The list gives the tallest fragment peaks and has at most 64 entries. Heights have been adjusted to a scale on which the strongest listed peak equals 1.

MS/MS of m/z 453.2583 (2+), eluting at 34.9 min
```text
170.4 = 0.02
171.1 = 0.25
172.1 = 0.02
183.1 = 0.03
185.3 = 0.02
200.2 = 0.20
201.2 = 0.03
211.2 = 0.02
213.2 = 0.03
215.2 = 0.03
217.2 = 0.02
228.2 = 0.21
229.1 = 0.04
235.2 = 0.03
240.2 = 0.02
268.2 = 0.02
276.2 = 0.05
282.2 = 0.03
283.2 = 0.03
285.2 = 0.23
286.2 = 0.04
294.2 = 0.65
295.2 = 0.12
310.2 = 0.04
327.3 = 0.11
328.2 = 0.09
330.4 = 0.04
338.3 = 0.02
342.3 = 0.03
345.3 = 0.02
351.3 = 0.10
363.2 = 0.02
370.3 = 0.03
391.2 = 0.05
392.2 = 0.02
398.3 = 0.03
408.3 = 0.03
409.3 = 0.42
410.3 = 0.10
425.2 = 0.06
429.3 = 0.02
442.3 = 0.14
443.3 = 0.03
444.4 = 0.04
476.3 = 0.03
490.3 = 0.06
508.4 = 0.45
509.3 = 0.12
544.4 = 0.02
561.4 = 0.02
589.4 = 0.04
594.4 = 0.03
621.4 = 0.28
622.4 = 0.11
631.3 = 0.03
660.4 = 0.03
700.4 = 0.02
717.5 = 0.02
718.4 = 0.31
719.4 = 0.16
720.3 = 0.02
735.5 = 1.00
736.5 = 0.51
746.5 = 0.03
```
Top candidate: GINLVDFK (firm, 99%)
Monoisotopic mass: 904.5018 Da | Share of listed intensity explained: 71% | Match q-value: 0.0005 | Measured neutral mass: 904.502 Da
Fragment assignments: 171.1 (b2), 268.2 (b3-NH3), 276.2 (y2-H2O), 285.2 (b3), 294.2 (y2), 370.3 (a4), 391.2 (y3-H2O), 398.3 (b4), 409.3 (y3), 410.3 (y3 M+1), 490.3 (y4-H2O), 508.4 (y4), 509.3 (y4 M+1), 594.4 (b6-H2O), 621.4 (y5), 622.4 (y5 M+1), 717.5 (y6-H2O), 718.4 (y6-NH3), 719.4 (y6-NH3 M+1), 735.5 (y6), 736.5 (y6 M+1)

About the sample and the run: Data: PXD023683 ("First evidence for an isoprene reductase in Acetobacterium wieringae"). Sample details: organism: enrichment culture (Acetobacterium wieringae and Comamonas sp.); material: cells; medium: H2/bicarbonate minimal medium; treatment: isoprene; time: 10 days. Digestion of the proteins employed trypsin. Instrument and fragmentation method: Orbitrap Fusion Lumos, HCD. Fragments were measured at unit resolution, so match them within 0.5 m/z.